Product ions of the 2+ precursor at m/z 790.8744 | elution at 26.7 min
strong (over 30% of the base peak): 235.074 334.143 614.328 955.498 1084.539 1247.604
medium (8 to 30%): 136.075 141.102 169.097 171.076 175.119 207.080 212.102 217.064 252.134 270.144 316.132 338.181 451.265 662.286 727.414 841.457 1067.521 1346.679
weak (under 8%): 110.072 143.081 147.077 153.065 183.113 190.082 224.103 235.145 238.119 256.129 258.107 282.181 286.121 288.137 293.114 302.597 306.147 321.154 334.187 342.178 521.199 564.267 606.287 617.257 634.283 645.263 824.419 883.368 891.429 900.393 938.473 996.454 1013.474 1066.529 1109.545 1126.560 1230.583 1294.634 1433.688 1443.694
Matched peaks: 136.075 -> immonium Y, 171.076 -> b2-CH4SO, 175.119 -> y1, 207.080 -> a2, 217.064 -> b2-H2O, 235.074 -> b2, 270.144 -> b3-CH4SO, 293.114 -> internal-YE, 306.147 -> a3, 316.132 -> b3-H2O, 321.154 -> y2-NH3, 334.143 -> b3, 338.181 -> y2, 342.178 -> internal-NNI, 451.265 -> y3, 521.199 -> internal-YENN, 614.328 -> y4, 727.414 -> y5, 841.457 -> y6, 938.473 -> y7-NH3, 955.498 -> y7, 1066.529 -> y8-H2O, 1067.521 -> y8-NH3, 1084.539 -> y8, 1230.583 -> y9-NH3, 1247.604 -> y9, 1346.679 -> y10
Call: M[Oxidation]SVYENNIYIYR
Conf.: near certain
PTMs: oxidation on M1
Elemental formula: C71H105N17O22S
Calculated monoisotopic mass: 1579.7341 Da
Precursor mass error: +0.1 ppm
Share of listed intensity explained: 75%
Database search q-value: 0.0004
Observed mass: 1579.734 Da

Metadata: In terms of species, the sample is from Plasmodium falciparum 3D7. Recorded for this sample: material: parasite lysate (asexual erythrocytic stages); genotype: PfCullin-1 GFP knock-in; treatment: GFP-Trap immunoprecipitation; time: asynchronous culture; medium: RPMI 1640-albumax with human erythrocytes; extract: GFP-Trap eluate, in-gel tryptic digest. Digested with trypsin. Fragment spectra were generated by HCD and measured on Q Exactive HF.